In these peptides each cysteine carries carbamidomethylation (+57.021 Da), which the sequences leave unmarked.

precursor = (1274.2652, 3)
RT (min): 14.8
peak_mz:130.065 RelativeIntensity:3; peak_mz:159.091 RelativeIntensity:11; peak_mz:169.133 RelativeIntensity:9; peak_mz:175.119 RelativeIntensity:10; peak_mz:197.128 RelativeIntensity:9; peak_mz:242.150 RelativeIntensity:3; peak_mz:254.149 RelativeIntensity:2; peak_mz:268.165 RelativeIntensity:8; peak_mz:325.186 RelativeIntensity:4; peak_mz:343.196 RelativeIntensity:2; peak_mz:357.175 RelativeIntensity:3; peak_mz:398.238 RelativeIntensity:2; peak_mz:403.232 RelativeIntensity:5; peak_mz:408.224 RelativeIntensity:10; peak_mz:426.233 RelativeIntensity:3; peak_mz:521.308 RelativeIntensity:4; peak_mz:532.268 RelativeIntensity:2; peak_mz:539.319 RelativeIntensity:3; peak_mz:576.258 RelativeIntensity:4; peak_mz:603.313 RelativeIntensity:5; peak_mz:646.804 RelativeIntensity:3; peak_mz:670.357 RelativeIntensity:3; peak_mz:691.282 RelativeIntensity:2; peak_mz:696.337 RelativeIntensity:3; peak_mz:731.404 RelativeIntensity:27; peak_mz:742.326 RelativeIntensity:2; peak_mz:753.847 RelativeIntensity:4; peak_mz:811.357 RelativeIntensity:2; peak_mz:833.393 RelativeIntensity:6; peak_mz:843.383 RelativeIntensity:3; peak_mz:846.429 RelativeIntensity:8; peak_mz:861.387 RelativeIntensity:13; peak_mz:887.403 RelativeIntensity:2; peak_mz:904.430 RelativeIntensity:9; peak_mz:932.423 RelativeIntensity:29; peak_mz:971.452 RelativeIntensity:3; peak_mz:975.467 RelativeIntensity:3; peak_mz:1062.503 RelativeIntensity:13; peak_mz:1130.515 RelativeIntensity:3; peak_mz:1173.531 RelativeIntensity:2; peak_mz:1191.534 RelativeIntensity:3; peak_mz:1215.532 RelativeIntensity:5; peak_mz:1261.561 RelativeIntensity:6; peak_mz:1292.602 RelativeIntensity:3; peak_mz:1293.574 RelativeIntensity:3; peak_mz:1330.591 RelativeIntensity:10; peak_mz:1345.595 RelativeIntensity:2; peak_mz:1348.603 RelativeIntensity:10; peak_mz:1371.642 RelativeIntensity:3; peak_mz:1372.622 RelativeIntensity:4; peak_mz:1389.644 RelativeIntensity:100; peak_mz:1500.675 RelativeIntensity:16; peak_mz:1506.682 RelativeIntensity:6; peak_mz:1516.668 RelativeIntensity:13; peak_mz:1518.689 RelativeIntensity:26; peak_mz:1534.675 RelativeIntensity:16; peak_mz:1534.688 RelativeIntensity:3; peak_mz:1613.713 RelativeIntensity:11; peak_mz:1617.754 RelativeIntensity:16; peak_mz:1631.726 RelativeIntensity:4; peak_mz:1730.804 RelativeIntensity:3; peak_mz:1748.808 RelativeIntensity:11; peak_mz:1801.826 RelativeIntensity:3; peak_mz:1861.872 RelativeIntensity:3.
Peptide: LQDYGFHAPTMSWPVAGTLMVEPTESEDKAELDR
Match probability: 99%
Mods: none | Chemical formula: C168H254N42O56S2 | Precursor mass error: -0.6 ppm | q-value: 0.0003 | Observed mass: 3819.774 Da | Order taken from the database: L1-Q2, Y4-H7, P9-T10, G17-T18, L32-D33
What each peak is:
175.119 y1
403.232 y3
532.268 y4
603.313 y5
731.404 y6
846.429 y7
975.467 y8
1062.503 y9
1191.534 y10
1292.602 y11
646.804 y11^2+
1389.644 y12
1518.689 y13
1617.754 y14
1748.808 y15
1861.872 y16
242.150 b2
357.175 b3
861.387 b7
932.423 b8
1130.515 b10
1261.561 b11
1348.603 b12
1534.675 b13
1631.726 b14
1730.804 b15
1801.826 b16
1173.531 y10-H2O
1371.642 y12-H2O
1372.622 y12-NH3
1500.675 y13-H2O
843.383 b7-H2O
1330.591 b12-H2O
1516.668 b13-H2O
1613.713 b14-H2O
971.452 b18-H2O^2+
833.393 a7
904.430 a8
1506.682 a13
169.133 internal PV-CO
197.128 internal PV
268.165 internal PVA
325.186 internal PVAG
343.196 internal AGTL
426.233 internal PVAGT
539.319 internal PVAGTL
159.091 W immonium

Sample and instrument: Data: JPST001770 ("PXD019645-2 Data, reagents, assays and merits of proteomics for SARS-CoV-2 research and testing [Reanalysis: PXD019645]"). Protease for the digest: trypsin. The experiment used Orbitrap Fusion Lumos as its mass spectrometer.